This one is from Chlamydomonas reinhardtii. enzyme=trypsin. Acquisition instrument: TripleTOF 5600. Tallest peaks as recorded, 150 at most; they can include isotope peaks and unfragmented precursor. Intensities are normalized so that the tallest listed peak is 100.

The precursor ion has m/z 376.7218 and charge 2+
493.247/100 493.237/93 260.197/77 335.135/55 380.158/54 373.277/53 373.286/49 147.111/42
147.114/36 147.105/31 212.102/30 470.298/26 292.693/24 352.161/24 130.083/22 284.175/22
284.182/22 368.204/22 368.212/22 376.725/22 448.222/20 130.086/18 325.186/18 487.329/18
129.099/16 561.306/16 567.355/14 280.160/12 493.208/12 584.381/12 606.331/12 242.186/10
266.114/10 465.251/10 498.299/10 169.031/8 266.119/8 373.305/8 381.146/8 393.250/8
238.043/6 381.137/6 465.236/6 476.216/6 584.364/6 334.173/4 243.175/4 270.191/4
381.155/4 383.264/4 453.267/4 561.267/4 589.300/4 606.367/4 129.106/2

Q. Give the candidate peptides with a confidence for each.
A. [-17.0265]-QGPNLLK - 0.99

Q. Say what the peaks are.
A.
- 493.237: b5
- 260.197: y2
- 380.158: b4
- 373.277: y3
- 147.114: y1
- 212.102: int(PN)
- 470.298: y4-NH3
- 292.693: y5^2+
- 352.161: a4
- 284.182: y5-NH3^2+
- 368.204: precursor-NH3^2+
- 130.086: y1-NH3
- 325.186: int(PNL)
- 487.329: y4
- 567.355: y5-NH3
- 584.381: y5
- 606.331: b6
- 242.186: y2-H2O
- 266.114: b3
- 476.216: b5-NH3
- 243.175: y2-NH3
- 589.300: b6-NH3

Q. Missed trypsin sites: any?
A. Missed cleavages: none.